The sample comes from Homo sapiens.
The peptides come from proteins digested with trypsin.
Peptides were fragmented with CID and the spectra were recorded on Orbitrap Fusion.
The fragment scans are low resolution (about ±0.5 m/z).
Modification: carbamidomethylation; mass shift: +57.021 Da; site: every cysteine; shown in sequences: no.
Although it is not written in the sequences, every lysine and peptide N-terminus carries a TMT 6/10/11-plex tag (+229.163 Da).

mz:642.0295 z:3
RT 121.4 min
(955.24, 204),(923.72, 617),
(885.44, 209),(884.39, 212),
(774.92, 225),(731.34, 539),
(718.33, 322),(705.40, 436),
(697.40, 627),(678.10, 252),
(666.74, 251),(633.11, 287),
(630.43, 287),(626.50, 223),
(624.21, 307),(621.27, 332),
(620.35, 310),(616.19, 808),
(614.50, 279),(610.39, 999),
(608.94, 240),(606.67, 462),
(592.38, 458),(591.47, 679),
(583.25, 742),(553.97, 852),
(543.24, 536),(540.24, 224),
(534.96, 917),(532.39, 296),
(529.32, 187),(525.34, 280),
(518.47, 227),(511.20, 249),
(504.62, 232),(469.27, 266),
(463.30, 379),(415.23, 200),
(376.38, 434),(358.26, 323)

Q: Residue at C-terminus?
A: Lysine (K)

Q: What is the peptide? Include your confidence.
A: {"FRDNCLAILESK": "99%"}

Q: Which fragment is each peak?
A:
y_1-H2O 358.26
y_1 376.38
y_2 463.30
b_6²⁺ 518.47
b_7²⁺ 553.97
b_8²⁺ 610.39
a_3 620.35
b_9²⁺ 666.74
y_4 705.40
b_10²⁺ 731.34
b_11²⁺ or y_11²⁺ 774.92

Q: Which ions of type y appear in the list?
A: y1, y2 and y4.

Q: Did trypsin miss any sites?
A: Missed sites: 1, after R2.